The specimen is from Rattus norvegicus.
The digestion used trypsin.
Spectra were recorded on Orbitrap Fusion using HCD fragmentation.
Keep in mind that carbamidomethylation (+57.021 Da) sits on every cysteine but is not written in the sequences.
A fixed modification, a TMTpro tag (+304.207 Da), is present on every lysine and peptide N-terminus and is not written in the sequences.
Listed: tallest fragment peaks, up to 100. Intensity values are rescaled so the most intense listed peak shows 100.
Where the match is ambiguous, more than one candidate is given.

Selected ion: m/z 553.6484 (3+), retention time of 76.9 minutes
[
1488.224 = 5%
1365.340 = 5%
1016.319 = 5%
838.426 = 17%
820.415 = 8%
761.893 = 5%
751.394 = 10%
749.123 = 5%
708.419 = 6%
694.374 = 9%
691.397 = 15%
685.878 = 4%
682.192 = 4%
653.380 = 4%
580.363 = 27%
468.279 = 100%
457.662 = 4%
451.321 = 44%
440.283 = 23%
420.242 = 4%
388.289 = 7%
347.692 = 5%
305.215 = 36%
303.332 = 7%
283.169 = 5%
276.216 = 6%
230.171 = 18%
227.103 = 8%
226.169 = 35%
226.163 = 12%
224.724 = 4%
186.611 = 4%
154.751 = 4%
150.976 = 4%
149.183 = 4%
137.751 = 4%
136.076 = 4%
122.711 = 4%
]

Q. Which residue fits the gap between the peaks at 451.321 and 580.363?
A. The peaks are 129.042 apart, matching glutamate (E) with residue mass 129.043.

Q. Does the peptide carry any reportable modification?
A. Nope.

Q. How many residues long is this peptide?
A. Its length is 9 residues.

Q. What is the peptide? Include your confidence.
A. YPEGSLQEK
How sure: confident, 99%

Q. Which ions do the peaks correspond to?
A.
- 136.076: Y immonium
- 226.163: y1^2+
- 227.103: int. PE
- 305.215: tag ion
- 440.283: a1
- 451.321: y1
- 468.279: b1
- 580.363: y2
- 691.397: y3-NH3
- 694.374: b3
- 708.419: y3
- 751.394: b4
- 820.415: b5-H2O
- 838.426: b5

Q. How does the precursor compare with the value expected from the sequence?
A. The calculated m/z equals 553.6464; accordingly, the error equals +3.7 ppm.

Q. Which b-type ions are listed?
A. b1, b3, b4 and b5.